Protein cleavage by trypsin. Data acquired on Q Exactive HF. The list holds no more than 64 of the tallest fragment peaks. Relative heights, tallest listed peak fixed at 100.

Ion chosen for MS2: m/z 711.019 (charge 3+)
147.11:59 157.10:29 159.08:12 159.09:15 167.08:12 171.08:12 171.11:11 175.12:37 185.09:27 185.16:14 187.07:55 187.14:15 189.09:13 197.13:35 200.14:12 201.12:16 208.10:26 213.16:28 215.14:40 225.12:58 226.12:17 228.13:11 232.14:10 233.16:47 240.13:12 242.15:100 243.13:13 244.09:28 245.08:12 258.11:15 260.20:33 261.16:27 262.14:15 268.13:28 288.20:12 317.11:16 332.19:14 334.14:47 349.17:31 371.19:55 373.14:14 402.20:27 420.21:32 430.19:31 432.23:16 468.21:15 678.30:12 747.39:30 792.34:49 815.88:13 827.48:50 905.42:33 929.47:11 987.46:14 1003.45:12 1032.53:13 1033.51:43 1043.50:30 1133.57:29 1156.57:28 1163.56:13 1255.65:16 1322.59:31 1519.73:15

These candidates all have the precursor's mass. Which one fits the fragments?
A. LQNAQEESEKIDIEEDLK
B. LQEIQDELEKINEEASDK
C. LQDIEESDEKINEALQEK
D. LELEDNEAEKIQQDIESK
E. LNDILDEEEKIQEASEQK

Option B.

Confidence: secure, 99%
Peak assignments: y1 (147.11), b2-NH3 (225.12), b2 (242.15), y2 (262.14), y3 (349.17), b3 (371.19), int(QDE) (373.14), y4-H2O (402.20), y4 (420.21), y6 (678.30), y7 (792.34), y14-NH3(2+) (815.88), y8 (905.42), y9 (1033.51), y13 (1519.73)